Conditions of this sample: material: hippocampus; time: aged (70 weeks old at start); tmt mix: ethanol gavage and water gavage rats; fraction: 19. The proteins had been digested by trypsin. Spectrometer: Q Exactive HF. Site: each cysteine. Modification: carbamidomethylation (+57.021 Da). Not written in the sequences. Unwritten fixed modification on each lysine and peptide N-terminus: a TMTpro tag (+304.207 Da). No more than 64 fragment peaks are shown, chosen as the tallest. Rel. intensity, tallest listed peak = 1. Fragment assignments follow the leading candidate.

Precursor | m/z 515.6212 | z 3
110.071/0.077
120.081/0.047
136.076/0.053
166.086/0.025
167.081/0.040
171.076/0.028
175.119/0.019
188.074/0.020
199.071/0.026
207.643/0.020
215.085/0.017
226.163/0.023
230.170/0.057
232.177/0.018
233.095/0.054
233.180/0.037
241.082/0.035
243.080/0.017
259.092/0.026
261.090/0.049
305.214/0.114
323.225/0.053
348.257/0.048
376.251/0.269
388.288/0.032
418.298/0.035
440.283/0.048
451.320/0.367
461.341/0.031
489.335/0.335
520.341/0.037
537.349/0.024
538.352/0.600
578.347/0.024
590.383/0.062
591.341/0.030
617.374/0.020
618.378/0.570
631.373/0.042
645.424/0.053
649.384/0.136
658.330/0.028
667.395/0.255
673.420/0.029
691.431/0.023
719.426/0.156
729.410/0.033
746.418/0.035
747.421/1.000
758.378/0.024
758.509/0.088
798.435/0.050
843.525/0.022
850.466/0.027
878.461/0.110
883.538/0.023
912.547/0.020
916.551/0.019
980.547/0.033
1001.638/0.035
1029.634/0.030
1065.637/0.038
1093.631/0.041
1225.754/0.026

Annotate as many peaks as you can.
{"y_1": 451.320, "y_1 2+": 226.163, "y_2": 538.352, "y_3": 667.395, "y_4": 798.435, "b_1": 376.251, "b_2": 489.335, "b_3": 618.378, "b_4": 747.421, "b_5": 878.461, "y_2-H2O": 520.341, "y_3-H2O": 649.384, "b_4-H2O": 729.410, "a_1": 348.257, "a_2": 461.341, "a_3": 590.383, "a_4": 719.426, "a_5": 850.466, "internal-EM-CO": 233.095, "internal-EE-H2O": 241.082, "internal-EM-H2O": 243.080, "internal-EE": 259.092, "internal-EM": 261.090, "intact tag": 305.214}

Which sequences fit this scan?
{"ALEEMESK": "99%"}

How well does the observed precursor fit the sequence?
theoretical_mz=515.6210; error=+0.3 ppm.

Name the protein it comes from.
E3 ubiquitin-protein ligase RNF14 (Rnf14, A6J3G1), residues 392 to 399 (not unique: other genes encoding it, 1).

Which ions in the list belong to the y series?
y1, y2, y3 and y4.